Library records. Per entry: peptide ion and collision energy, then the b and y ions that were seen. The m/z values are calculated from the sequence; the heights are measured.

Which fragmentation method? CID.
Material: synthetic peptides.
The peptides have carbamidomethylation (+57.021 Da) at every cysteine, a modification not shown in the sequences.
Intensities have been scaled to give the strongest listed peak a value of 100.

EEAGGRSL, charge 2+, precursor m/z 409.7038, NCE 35
132.10 7 y1
219.13 26 y2
259.09 12 b2
280.66 100 y6++
330.13 5 b3
375.24 21 y3
387.15 2 b4
432.26 49 y4
489.28 84 y5
560.32 51 y6

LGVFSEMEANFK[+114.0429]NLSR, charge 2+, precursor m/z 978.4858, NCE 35
375.24 11 y3
417.25 4 b4
489.28 62 y4
504.28 3 b5
532.29 2 y8++
596.81 3 y9++
633.32 13 b6
662.33 7 y10++
726.85 2 y11++
731.42 72 y5
734.35 3 b12++
764.36 15 b7
770.36 19 y12++
791.37 6 b13++
843.90 28 y13++
847.91 11 b14++
878.48 60 y6
891.43 3 b15++
893.41 37 b8
921.94 88 y15++
964.44 19 b9
992.53 96 y7
1063.56 100 y8
1078.49 15 b10
1192.61 80 y9
1225.56 23 b11
1323.65 65 y10
1452.69 22 y11
1467.69 30 b12
1539.72 25 y12
1581.74 6 b13
1686.79 3 y13
1694.82 16 b14
1781.85 9 b15

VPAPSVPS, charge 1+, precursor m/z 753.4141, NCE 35
268.17 2 b3
302.17 8 y3
365.22 8 b4
389.20 1 y4
452.25 18 b5
486.26 34 y5
551.32 100 b6
557.29 7 y6
648.37 2 b7
654.35 11 y7

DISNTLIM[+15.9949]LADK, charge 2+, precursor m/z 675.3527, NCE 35
229.12 17 b2
262.14 28 y2
316.15 9 b3
333.18 17 y3
430.19 4 b4
446.26 28 y4
531.24 30 b5
561.30 66 y10++
593.30 60 y5
617.84 4 y11++
644.33 38 b6
706.38 100 y6
757.41 19 b7
819.46 53 y7
904.44 13 b8
920.51 34 y8
1017.53 19 b9
1034.56 23 y9
1088.57 40 b10
1121.59 79 y10
1203.59 11 b11

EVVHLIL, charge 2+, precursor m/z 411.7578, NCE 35
132.10 100 y1
229.12 7 b2
245.19 7 y2
346.21 31 b6++
495.33 7 y4
578.33 7 b5
594.40 14 y5
691.41 90 b6

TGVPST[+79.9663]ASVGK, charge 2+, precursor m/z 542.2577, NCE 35
159.08 2 b2
204.13 2 y2
258.14 19 b3
303.20 2 y3
321.65 7 y6++
355.20 1 b4
365.16 3 y7++
390.23 3 y4
413.69 86 y8++
442.23 7 b5
461.27 6 y5
463.22 15 y9++
491.73 1 y10++
623.24 1 b6
642.29 11 y6
729.32 3 y7
826.37 100 y8
880.38 1 b9
925.44 1 y9
937.40 2 b10

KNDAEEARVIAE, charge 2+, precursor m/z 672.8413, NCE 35
219.10 4 y2
243.15 4 b2
329.70 3 y6++
332.18 1 y3
344.15 2 b6++
358.17 10 b3
379.67 1 b7++
394.22 2 y7++
429.21 5 b4
431.25 4 y4
457.72 5 b8++
458.74 5 y8++
494.26 10 y9++
507.25 21 b9++
551.77 9 y10++
558.25 11 b5
563.80 100 b10++
587.35 13 y5
599.31 71 b11++
608.79 12 y11++
658.39 27 y6
687.29 14 b6
758.33 6 b7
787.43 27 y7
914.43 7 b8
916.47 24 y8
987.51 37 y9
1013.50 9 b9
1102.54 30 y10
1126.59 9 b10
1197.62 2 b11
1216.58 62 y11

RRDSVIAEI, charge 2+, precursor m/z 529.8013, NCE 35
261.14 3 y2
307.67 3 b5++
313.21 6 b2
332.18 2 y3
364.21 14 b6++
399.73 29 b7++
428.24 59 b3
445.27 3 y4
451.75 2 y8++
464.25 100 b8++
515.27 3 b4
614.34 14 b5
631.37 6 y6
727.42 2 b6
798.46 16 b7
902.49 2 y8
927.50 3 b8

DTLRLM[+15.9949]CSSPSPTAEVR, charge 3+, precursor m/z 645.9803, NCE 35
217.08 1 b2
274.19 7 y2
336.69 18 y6++
373.70 2 b6++
403.23 2 y3
428.73 61 y8++
453.71 7 b7++
472.25 13 y9++
474.27 5 y4
486.27 12 b4
497.23 18 b8++
515.76 4 y10++
540.74 97 b9++
575.31 7 y5
589.27 8 b10++
595.78 11 y11++
599.35 5 b5
632.79 29 b11++
669.29 4 y12++
672.37 42 y6
681.31 2 b12++
725.84 5 y13++
731.84 2 b13++
746.39 11 b6
759.40 11 y7
767.36 3 b14++
803.89 5 y14++
831.88 8 b15++
856.45 100 y8
860.43 7 y15++
881.41 3 b16++
906.42 5 b7
943.48 8 y9
993.45 6 b8
1030.52 2 y10
1080.48 44 b9
1264.57 4 b11

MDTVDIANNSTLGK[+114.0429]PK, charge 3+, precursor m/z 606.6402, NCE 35
244.17 18 y2
247.07 21 b2
272.17 1 y4++
328.71 6 y5++
348.12 10 b3
379.23 5 y6++
422.75 3 y7++
447.19 7 b4
479.77 6 y8++
486.30 13 y3
536.79 9 y9++
543.32 70 y4
562.22 10 b5
572.31 56 y10++
628.85 25 y11++
656.41 35 y5
675.30 14 b6
686.36 62 y12++
735.90 24 y13++
746.34 6 b7
757.46 23 y6
786.42 76 y14++
836.40 6 b15++
843.94 66 y15++
844.49 100 y7
860.38 6 b8
958.53 4 y8
974.42 2 b9
1061.46 1 b10
1072.57 2 y9
1143.61 1 y10
1162.50 2 b11

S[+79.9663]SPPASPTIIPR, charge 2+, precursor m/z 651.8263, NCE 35
272.17 21 y2
352.09 1 b3
385.26 24 y3
476.28 1 y9++
498.34 2 y4
520.18 5 b5
524.81 100 y10++
568.33 1 y11++
599.39 2 y5
607.21 8 b6
696.44 24 y6
783.47 17 y7
805.31 1 b8
918.40 5 b9
951.56 8 y9
1031.48 9 b10

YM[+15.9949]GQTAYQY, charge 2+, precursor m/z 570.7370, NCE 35
182.08 35 y1
310.14 35 y2
311.11 8 b2
473.20 78 y3
496.19 24 b4
544.24 16 y4
597.23 11 b5
645.29 16 y5
668.27 100 b6
830.37 5 y7
831.33 54 b7
959.39 89 b8

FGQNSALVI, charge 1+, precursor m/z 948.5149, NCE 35
333.16 2 b3
447.20 4 b4
534.23 5 b5
605.27 5 b6
616.37 2 y6
718.35 35 b7
744.43 2 y7
801.45 5 y8
817.42 100 b8

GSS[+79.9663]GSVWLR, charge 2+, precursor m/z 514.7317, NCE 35
175.12 28 y1
287.18 1 y4++
288.20 34 y2
312.06 11 b3
359.21 5 y6++
369.08 4 b4
442.70 8 y7++
456.11 17 b5
474.28 74 y3
486.22 100 y8++
555.18 15 b6
573.35 39 y4
660.38 21 y5
717.40 24 y6
741.26 5 b7
854.34 7 b8
884.40 7 y7